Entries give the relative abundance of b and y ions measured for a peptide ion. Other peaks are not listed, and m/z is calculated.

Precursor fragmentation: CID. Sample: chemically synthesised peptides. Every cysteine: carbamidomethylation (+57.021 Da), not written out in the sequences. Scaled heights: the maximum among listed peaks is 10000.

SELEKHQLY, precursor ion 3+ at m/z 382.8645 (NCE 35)
'182.081','1700' "y1+";
'217.082','1801' "b2+";
'295.165','200' "y2+";
'330.166','100' "b3+";
'344.692','400' "y5++";
'409.214','400' "y6++";
'426.714','300' "b7++";
'465.756','10000' "y7++";
'483.256','1500' "b8++";
'530.277','700' "y8++";
'688.378','100' "y5+"

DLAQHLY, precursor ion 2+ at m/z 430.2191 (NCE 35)
'182.081','1100' "y1+";
'229.118','4199' "b2+";
'295.165','300' "y2+";
'300.155','1200' "b3+";
'316.164','400' "y5++";
'372.706','300' "y6++";
'560.283','2400' "y4+";
'565.273','200' "b5+";
'631.320','10000' "y5+";
'678.357','1400' "b6+"

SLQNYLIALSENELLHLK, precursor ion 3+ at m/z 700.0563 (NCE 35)
'598.338','200' "y10++";
'606.288','200' "b5+";
'633.856','3601' "y11++";
'690.398','300' "y12++";
'746.940','1100' "y13++";
'828.472','400' "y14++";
'885.493','3201' "y15++";
'949.523','10000' "y16++"

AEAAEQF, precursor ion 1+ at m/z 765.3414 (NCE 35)
'272.124','800' "b3+";
'294.145','600' "y2+";
'343.161','1700' "b4+";
'423.187','1801' "y3+";
'472.204','1700' "b5+";
'494.225','700' "y4+";
'565.262','300' "y5+";
'600.262','10000' "b6+";
'694.304','200' "y6+"

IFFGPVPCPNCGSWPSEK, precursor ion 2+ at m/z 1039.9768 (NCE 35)
'363.187','100' "y3+";
'460.240','1100' "y4+";
'646.320','300' "y5+";
'661.371','2200' "b6+";
'709.795','1400' "y12++";
'733.352','100' "y6+";
'758.424','100' "b7+";
'790.373','200' "y7+";
'807.856','700' "y14++";
'836.366','1899' "y15++";
'909.901','2900' "y16++";
'918.454','800' "b8+";
'950.404','200' "y8+";
'983.435','300' "y17++";
'1015.507','100' "b9+";
'1129.550','200' "b10+";
'1161.499','1600' "y10+";
'1289.581','200' "b11+";
'1321.530','200' "y11+";
'1418.583','10000' "y12+";
'1433.634','300' "b13+";
'1517.651','100' "y13+";
'1614.704','500' "y14+";
'1619.713','2000' "b14+";
'1671.725','300' "y15+";
'1932.841','200' "b17+"

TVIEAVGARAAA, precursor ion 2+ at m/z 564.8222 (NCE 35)
'201.123','200' "b2+";
'232.129','200' "y3+";
'314.207','200' "b3+";
'388.230','900' "y4+";
'443.250','300' "b4+";
'449.261','800' "b9++";
'459.267','1000' "y5+";
'464.764','700' "y10++";
'484.780','5298' "b10++";
'514.287','800' "b5+";
'516.289','2500' "y6+";
'520.298','10000' "b11++";
'613.356','1200' "b6+";
'615.357','1000' "y7+";
'670.377','500' "b7+";
'686.394','600' "y8+";
'741.414','700' "b8+";
'815.437','600' "y9+";
'897.515','1100' "b9+";
'928.521','800' "y10+";
'968.552','1801' "b10+"

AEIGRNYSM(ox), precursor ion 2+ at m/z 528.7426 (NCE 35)
'166.053','700' "y1+";
'201.087','1600' "b2+";
'253.085','1400' "y2+";
'314.171','600' "b3+";
'416.149','400' "y3+";
'428.703','10000' "y7++";
'446.220','200' "b8++";
'493.224','200' "y8++";
'641.337','500' "b6+";
'686.293','300' "y5+";
'743.314','3799' "y6+";
'804.400','2300' "b7+";
'856.398','2600' "y7+";
'891.432','2400' "b8+"

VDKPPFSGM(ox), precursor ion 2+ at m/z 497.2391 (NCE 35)
'166.053','500' "y1+";
'215.103','1300' "b2+";
'223.075','600' "y2+";
'310.107','900' "y3+";
'343.198','1000' "b3+";
'390.191','800' "y7++";
'440.250','400' "b4+";
'447.705','100' "y8++";
'457.175','400' "y4+";
'554.228','600' "y5+";
'651.281','10000' "y6+";
'684.372','1000' "b6+";
'771.404','700' "b7+";
'779.376','3999' "y7+";
'828.425','700' "b8+";
'894.403','1300' "y8+"

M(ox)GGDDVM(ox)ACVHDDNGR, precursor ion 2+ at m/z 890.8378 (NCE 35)
'346.183','3462' "y3+";
'377.113','385' "b4+";
'461.210','3076' "y4+";
'492.139','1923' "b5+";
'576.237','3845' "y5+";
'645.272','769' "y11++";
'702.785','2693' "y12++";
'713.296','10000' "y6+";
'718.250','385' "b13++";
'738.243','385' "b7+";
'760.299','1923' "y13++";
'775.271','769' "b14++";
'809.280','769' "b8+";
'812.365','3076' "y7+";
'972.395','2307' "y8+";
'1043.432','4614' "y9+";
'1068.380','1538' "b10+";
'1190.468','3462' "y10+";
'1205.438','1538' "b11+";
'1289.536','2693' "y11+";
'1320.465','2307' "b12+";
'1404.563','1154' "y12+";
'1435.492','2307' "b13+";
'1606.557','769' "b15+"

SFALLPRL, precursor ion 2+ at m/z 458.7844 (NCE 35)
'235.108','5200' "b2+";
'288.203','100' "y2+";
'306.145','4700' "b3+";
'341.734','900' "y6++";
'385.256','9800' "y3+";
'393.237','500' "b7++";
'415.268','200' "y7++";
'419.229','5498' "b4+";
'498.340','8799' "y4+";
'532.313','6401' "b5+";
'611.424','5098' "y5+";
'682.461','10000' "y6+";
'785.467','200' "b7+"

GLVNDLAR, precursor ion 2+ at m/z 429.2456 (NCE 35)
'171.113','3000' "b2+";
'175.119','1000' "y1+";
'246.156','2400' "y2+";
'270.181','3000' "b3+";
'344.193','5898' "y6++";
'359.240','1300' "y3+";
'384.224','800' "b4+";
'400.735','600' "y7++";
'474.267','2000' "y4+";
'499.251','700' "b5+";
'588.310','10000' "y5+";
'612.335','1300' "b6+";
'683.372','700' "b7+";
'687.378','8301' "y6+"